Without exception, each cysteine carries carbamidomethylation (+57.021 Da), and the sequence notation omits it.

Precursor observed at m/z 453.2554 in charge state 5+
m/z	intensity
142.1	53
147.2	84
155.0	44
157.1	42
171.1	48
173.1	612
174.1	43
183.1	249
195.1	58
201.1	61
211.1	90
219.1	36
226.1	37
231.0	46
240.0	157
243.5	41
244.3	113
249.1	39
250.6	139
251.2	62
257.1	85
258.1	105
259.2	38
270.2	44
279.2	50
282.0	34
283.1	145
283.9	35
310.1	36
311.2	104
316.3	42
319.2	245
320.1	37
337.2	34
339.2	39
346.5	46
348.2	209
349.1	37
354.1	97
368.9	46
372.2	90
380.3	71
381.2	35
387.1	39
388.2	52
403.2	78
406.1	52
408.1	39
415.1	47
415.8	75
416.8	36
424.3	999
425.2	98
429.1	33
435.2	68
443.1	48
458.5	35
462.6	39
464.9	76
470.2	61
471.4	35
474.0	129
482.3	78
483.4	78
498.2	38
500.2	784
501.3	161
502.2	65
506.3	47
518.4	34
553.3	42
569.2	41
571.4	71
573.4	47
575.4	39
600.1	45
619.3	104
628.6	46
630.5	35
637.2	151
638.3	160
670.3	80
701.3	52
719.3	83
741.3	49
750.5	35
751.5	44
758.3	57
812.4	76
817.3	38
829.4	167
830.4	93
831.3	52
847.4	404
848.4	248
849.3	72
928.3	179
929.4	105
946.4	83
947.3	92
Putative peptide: EFKLEEAVLGVTVPLHPGAQK (confidence 0.98)
Chemical formula: C104H168N26O30
Intensity explained: 40%
Organism: Filifactor alocis
Ion assignments: 147.2 y1, 403.2 y4, 500.2 y5, 637.2 y6, 319.2 y6^2, 257.1 y2-H2O, 258.1 y2-NH3, 249.1 a2, 250.6 y5^2 or b4-H2O^2, 424.3 b7^2 or y8^2, 474.0 b8^2 or y9^2, 619.3 y6-H2O or a5, 829.4 b7-H2O or y8-H2O, 847.4 y8 or b7, 928.3 b8-H2O or y9-H2O, 946.4 b8 or y9, 501.3 y5 iso1

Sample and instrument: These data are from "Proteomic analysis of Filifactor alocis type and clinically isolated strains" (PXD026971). Sample origin: Filifactor alocis. Sample conditions: material: cells; medium: fastidious anaerobe agar; time: 3 days; extract: tryptic digest (PreOmics iST). Proteins were cut into peptides with trypsin. Instrument used: Orbitrap Fusion. Fragmentation used: HCD. Fragment tolerance: 0.5 m/z.